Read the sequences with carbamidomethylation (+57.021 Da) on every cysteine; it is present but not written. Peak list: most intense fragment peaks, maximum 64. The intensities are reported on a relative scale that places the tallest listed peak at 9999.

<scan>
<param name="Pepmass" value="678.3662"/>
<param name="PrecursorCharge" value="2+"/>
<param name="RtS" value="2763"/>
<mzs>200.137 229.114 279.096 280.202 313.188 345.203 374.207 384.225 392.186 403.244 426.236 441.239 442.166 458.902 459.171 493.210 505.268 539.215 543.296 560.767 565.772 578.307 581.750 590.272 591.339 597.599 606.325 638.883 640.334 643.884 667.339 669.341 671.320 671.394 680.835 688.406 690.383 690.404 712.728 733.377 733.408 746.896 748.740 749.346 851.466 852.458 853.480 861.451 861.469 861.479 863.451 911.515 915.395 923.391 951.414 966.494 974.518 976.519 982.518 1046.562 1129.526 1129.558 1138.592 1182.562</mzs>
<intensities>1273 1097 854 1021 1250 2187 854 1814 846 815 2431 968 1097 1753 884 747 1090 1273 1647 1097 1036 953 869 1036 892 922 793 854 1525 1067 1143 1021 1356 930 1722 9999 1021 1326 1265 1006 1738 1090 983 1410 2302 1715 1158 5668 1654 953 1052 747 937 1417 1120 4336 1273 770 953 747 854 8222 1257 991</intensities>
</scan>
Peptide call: LIYDYPPIYAK
Confidence in the match: 0.99
PTMs: none
Chemical formula: C68H98N12O17
Precursor error: +0.4 ppm
Intensity explained: 33%
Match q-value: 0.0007
From protein: Gelsolin-like domain-containing protein (NEF87_004102, A0ABY6HY72)
Measured neutral mass: 1354.718 Da
Order not fixed by the main ion series: P7-Y9, A10-K11
Assignments: 591.339: y5, 688.406: y6, 851.466: y7, 426.236: y7++, 966.494: y8, 1129.558: y9, 505.268: b4, 1138.592: b9, 374.207: int PIY, 539.215: int YDYP

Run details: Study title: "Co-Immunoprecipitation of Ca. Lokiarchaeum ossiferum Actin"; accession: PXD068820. Source organism: Candidatus Lokiarchaeum ossiferum. Sample conditions: material: formaldehyde-crosslinked cell lysate; treatment: anti-Lokiactin antibody pull-down; extract: immunoprecipitation, on-bead digest. Protein digestion was performed with trypsin. Mass spectrometer: timsTOF HT.